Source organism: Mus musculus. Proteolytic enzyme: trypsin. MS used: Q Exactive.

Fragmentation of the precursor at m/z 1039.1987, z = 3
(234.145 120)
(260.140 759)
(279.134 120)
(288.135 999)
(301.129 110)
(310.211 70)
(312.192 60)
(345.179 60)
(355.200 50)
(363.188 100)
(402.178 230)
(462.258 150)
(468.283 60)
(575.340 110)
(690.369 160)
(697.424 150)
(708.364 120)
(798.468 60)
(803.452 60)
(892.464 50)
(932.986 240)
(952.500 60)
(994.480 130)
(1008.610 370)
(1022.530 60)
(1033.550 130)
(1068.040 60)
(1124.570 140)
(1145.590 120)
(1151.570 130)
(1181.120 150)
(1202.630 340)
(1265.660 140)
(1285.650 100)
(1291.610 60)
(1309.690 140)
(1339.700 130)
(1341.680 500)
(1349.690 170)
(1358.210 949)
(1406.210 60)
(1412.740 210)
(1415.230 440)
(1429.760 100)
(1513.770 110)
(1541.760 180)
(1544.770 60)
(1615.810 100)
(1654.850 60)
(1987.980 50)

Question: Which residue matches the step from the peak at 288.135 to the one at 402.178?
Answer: Gap of 114.043 observed, consistent with residue mass 114.043 for asparagine (N).

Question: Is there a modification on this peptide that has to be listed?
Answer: No reportable modification.

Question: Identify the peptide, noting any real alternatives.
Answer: TWNPSGLLLFSHFADNLGNVEIDLVESK
ID confidence: 99%

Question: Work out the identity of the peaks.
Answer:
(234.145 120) [y2]
(260.140 759) [a2]
(279.134 120) [none]
(288.135 999) [b2]
(301.129 110) [internal WN]
(310.211 70) [none]
(312.192 60) [none]
(345.179 60) [y3-H2O]
(355.200 50) [internal PSGL]
(363.188 100) [y3]
(402.178 230) [b3]
(462.258 150) [y4]
(468.283 60) [internal PSGLL]
(575.340 110) [y5]
(690.369 160) [y6]
(697.424 150) [none]
(708.364 120) [none]
(798.468 60) [none]
(803.452 60) [y7]
(892.464 50) [none]
(932.986 240) [none]
(952.500 60) [none]
(994.480 130) [none]
(1008.610 370) [none]
(1022.530 60) [none]
(1033.550 130) [none]
(1068.040 60) [none]
(1124.570 140) [none]
(1145.590 120) [none]
(1151.570 130) [none]
(1181.120 150) [none]
(1202.630 340) [y11]
(1265.660 140) [y23++]
(1285.650 100) [none]
(1291.610 60) [none]
(1309.690 140) [none]
(1339.700 130) [none]
(1341.680 500) [none]
(1349.690 170) [none]
(1358.210 949) [none]
(1406.210 60) [y26-NH3++]
(1412.740 210) [y13-NH3]
(1415.230 440) [none]
(1429.760 100) [y13]
(1513.770 110) [none]
(1541.760 180) [none]
(1544.770 60) [y14]
(1615.810 100) [y15]
(1654.850 60) [none]
(1987.980 50) [none]

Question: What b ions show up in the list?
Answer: b2 and b3.

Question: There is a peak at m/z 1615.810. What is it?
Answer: The m/z 1615.810 peak is y15, meaning the last 15 residues (ADNLGNVEIDLVESK), charge 1+.

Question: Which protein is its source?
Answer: Contactin-associated protein-like 2 (Cntnap2, Q9CPW0), residues 403 to 430.

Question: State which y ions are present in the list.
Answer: y2, y3, y4, y5, y6, y7, y11, y13, y14, y15 and y23.